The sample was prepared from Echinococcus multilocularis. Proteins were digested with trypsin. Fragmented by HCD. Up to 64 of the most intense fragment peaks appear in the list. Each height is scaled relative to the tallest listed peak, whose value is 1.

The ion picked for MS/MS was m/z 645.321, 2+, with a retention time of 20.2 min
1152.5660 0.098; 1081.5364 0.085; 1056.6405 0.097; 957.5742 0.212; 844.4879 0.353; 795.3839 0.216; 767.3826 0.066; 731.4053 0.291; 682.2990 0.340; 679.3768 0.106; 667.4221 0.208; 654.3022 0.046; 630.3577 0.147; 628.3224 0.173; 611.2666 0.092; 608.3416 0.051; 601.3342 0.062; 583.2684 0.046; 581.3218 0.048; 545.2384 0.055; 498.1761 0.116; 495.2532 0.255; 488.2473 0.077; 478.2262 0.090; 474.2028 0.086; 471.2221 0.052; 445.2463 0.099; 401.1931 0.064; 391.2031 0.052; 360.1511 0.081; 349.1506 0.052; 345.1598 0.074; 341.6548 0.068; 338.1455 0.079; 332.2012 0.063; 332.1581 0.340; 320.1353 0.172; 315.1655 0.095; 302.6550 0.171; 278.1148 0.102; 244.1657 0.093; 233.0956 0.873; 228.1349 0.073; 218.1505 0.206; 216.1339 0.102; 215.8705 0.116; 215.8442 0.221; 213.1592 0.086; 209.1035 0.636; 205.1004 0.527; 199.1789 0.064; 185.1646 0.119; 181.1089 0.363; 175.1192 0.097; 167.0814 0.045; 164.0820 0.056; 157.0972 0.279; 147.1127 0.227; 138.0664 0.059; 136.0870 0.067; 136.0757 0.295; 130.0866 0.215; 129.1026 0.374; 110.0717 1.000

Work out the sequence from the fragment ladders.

The precursor, m/z 645.321 with charge state 2+, has neutral mass 1288.627 Da.

y series, read from the C-terminus, beginning at water plus a proton (19.018):
y1 147.1127: +128.0949 = K
y2 218.1505: +71.0378 = A
y4 495.2532: +277.1027 = a gap consistent with N + Y
y5 608.3416: +113.0884 = L/I
y6 679.3768: +71.0352 = A
y 1081.5364: +402.1596 = residues left unassigned
y 1152.5660: +71.0296 = A
From the last y ion up to MH+: 137.07 = H

b series | from N-terminus | start H+ (1.007):
b2 209.1035: +208.0962 = a gap consistent with A + H
b3 338.1455: +129.0420 = E
b4 498.1761: +160.0306 = C(+57.02)
b5 611.2666: +113.0905 = L/I
b6 682.2990: +71.0324 = A
b7 795.3839: +113.0849 = L/I

These steps get as far as HAEC(+57.02)LAL<277.1027>AK, leaving the gaps open. Leu and Ile weigh the same, so both are written L.

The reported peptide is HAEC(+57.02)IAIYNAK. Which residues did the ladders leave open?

277.1027 = YN (calculated 277.106)
Peptide mass: 1288.623 Da (calculated).

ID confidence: 0.99
Labelled peaks: 110.07 [H immonium], 129.10 [y1-18], 130.09 [y1-17], 136.08 [Y immonium], 147.11 [y1], 181.11 [a2], 209.10 [b2], 218.15 [y2], 278.11 [YN internal], 315.17 [y3-17], 320.14 [b3-18], 338.15 [b3], 341.65 [b6^2], 345.16 [C(+57.02)IA internal], 349.15 [YNA internal], 474.20 [AEC(+57.02)I internal], 478.23 [y4-17], 495.25 [y4], 498.18 [b4], 583.27 [a5], 608.34 [y5], 611.27 [b5], 654.30 [a6], 679.38 [y6], 682.30 [b6], 767.38 [a7], 795.38 [b7], 1081.54 [y9], 1152.57 [y10]
Likely interfering peptide: TMVIITGNSKPK, charge 2, m/z 644.87; its peaks: 233.10 [b2], 244.17 [y2], 445.25 [b4], 630.36 [y6], 731.41 [y7], 844.49 [y8], 957.57 [y9], 1056.64 [y10]